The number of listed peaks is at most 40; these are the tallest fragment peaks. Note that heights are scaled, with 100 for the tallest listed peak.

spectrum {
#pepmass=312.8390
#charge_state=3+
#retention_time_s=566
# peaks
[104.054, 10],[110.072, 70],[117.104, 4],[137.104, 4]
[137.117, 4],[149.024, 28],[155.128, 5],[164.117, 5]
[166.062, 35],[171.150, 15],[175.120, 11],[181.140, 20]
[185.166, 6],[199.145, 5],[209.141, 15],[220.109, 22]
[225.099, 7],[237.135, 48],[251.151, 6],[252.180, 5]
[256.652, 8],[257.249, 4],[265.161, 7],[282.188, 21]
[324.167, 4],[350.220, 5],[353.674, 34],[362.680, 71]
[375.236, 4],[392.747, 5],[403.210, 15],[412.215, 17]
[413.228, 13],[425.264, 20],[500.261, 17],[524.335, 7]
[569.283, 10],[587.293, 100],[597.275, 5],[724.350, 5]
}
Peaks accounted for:
181.14  y1
282.19  y2
413.23  y3
500.26  y4
587.29  y5
724.35  y6
362.68  y6^2
412.22  y7^2
350.22  b3
265.16  y2-NH3
569.28  y5-H2O
353.67  y6-H2O^2
403.21  y7-H2O^2
185.17  a2
209.14  int VH-CO
225.10  int HS
237.14  int VH
324.17  int VHS
104.05  Imm-M
110.07  Imm-H
Candidate: IVHSSMTR(+6)
ID confidence: confident
Other possibilities: none found
Mods: a heavy SILAC label on R8 | Chemical formula: C32[13C]6H67N13O12S | Calculated mass: 935.4954 Da | Cleavages seen: 7 of 7 | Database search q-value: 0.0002 | From protein: Serine/threonine-protein phosphatase PGAM5, mitochondrial (PGAM5, Q96HS1) | Residues the ladder does not order: none

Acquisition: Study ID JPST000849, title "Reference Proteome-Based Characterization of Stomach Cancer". The sample under study is from Homo sapiens. Experimental condition: strain: SNU-16; material: cells; health: stomach cancer; fraction: fraction 6. Protease for the digest: trypsin. Instrument and fragmentation method: Q Exactive, HCD.